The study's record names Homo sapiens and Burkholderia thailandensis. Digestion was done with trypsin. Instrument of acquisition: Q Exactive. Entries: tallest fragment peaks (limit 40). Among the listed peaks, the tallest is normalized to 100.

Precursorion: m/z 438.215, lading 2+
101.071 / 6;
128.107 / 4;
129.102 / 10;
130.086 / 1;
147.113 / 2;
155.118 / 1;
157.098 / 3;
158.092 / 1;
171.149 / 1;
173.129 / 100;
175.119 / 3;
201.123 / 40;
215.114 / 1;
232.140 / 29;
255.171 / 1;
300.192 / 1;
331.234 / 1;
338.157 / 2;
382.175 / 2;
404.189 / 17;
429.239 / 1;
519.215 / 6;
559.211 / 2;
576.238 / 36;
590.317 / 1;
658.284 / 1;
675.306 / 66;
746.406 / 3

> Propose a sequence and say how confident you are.
TVVGDGDGR
Assignment confidence: 99%

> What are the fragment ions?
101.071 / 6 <none>;
128.107 / 4 <none>;
129.102 / 10 <int VG-CO>;
130.086 / 1 <none>;
147.113 / 2 <none>;
155.118 / 1 <none>;
157.098 / 3 <int VG>;
158.092 / 1 <y1-NH3>;
171.149 / 1 <none>;
173.129 / 100 <a2>;
175.119 / 3 <y1>;
201.123 / 40 <b2>;
215.114 / 1 <y2-NH3>;
232.140 / 29 <y2>;
255.171 / 1 <none>;
300.192 / 1 <b3>;
331.234 / 1 <none>;
338.157 / 2 <y7++>;
382.175 / 2 <none>;
404.189 / 17 <y4>;
429.239 / 1 <none>;
519.215 / 6 <y5>;
559.211 / 2 <y6-NH3>;
576.238 / 36 <y6>;
590.317 / 1 <none>;
658.284 / 1 <y7-NH3>;
675.306 / 66 <y7>;
746.406 / 3 <none>

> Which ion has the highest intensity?
You are looking at a2 at m/z 173.129, which corresponds to the first 2 residues (TV), charge 1+, minus CO.

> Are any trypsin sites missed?
The peptide contains none.